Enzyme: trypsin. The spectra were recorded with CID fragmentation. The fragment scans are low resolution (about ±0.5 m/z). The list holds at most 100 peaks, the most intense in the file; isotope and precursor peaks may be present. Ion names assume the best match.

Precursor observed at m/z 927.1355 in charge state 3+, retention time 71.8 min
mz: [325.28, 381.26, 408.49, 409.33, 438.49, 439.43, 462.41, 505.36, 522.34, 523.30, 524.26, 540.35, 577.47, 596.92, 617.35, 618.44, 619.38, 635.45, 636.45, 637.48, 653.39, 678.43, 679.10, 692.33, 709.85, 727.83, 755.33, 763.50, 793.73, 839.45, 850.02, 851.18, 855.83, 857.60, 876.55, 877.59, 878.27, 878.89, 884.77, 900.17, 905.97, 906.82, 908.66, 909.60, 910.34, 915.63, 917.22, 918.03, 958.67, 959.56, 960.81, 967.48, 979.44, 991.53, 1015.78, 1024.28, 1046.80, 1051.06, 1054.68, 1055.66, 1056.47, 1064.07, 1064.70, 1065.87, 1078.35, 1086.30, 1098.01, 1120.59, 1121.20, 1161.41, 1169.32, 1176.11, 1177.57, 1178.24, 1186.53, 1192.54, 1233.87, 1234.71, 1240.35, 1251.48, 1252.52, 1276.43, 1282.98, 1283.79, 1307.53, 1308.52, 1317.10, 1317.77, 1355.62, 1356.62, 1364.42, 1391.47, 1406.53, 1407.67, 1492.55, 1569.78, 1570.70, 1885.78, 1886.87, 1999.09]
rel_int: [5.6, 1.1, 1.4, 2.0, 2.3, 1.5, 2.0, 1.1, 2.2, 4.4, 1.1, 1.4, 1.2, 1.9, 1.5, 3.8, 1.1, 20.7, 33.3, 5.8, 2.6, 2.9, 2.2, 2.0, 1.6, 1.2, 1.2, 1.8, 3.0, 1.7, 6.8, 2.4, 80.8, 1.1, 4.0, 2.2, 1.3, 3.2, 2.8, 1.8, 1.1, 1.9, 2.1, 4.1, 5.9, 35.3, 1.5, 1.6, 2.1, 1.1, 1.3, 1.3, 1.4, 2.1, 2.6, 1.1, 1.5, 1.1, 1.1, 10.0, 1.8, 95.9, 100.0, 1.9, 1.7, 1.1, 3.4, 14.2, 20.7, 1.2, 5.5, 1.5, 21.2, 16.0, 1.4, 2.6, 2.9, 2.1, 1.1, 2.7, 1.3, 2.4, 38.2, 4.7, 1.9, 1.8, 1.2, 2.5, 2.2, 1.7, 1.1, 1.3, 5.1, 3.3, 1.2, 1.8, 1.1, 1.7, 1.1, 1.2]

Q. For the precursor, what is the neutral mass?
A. 2778.385 Da, obtained as 3 × (m/z − 1.00728).

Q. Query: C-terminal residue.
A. K (lysine).

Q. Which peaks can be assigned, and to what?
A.
y_5	635.45
y_7 +LK	876.55
y_8 +D	991.53
y_10 +NS	1192.54
y_11 +Y	1355.62
y_11^2	678.43
y_13^2 +MV	793.73
y_16^2 +SQD	958.67
y_17^2 +N	1015.78
y_18^2 +P	1064.07
y_19^2 +L	1120.59
y_22^2 +PIN	1282.98
y_22^3	855.83
y_23^3 +S	884.77
b_6	653.39
y_5-17	618.44
b_4-17	409.33
b_5-18	522.34
b_5-17	523.30
b_6-17	636.45
y_20^2 or b_11-17	1177.57
b_5-17 13C	524.26
y_5-17 13C	619.38
b_6-17 13C	637.48
y_7 13C	877.59
y_11 13C	1356.62

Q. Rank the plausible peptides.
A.
1. QSPINLPNSQDMVYNSDLKPFMLK | 99%

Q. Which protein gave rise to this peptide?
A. carbonic anhydrase (A0A8W8KFX9), residues 48 to 71.

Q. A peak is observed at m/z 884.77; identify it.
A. Ion: y_23^3. m/z: 884.77. Corresponds to the last 23 residues (SPINLPNSQDMVYNSDLKPFMLK), charge 3+.

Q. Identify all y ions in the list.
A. y5, y7, y8, y10, y11, y13, y16, y17, y18, y19, y22 and y23.

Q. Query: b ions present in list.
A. b6.